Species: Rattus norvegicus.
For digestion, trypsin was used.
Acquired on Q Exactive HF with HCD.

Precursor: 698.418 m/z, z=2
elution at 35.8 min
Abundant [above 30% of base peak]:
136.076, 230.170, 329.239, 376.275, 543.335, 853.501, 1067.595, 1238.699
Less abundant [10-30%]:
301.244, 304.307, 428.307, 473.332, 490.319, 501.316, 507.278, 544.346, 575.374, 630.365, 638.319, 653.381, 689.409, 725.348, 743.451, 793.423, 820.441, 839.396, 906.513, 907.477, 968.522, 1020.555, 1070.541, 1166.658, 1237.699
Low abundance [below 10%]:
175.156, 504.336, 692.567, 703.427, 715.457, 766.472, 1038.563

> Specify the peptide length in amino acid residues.
A total of 8 residues.

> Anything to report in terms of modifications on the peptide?
Yes, it bears a TMT 6/10/11-plex tag on the N-terminus and a TMT 6/10/11-plex tag on K8.

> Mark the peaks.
{"Imm-Y": 136.076, "cleaved tag": 230.170, "a1": 301.244, "b1": 329.239, "y1": 376.275, "b2": 428.307, "y2": 490.319, "b3": 543.335, "b4": 630.365, "y3": 653.381, "precursor-H2O++": 689.409, "a5": 715.457, "b5": 743.451, "y4": 766.472, "y5": 853.501, "b6": 906.513, "y6": 968.522, "b7": 1020.555, "y7": 1067.595}

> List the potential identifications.
#1 [+229.1629]-VVDSLYNK[+229.1629]: near certain, 99%
Likely also present: [+229.1629]-NYMSNPSYNYEIVNR [z=3] - y4 501.316, b2 507.278, b3 638.319, b4 725.348, y6 793.423, b5 839.396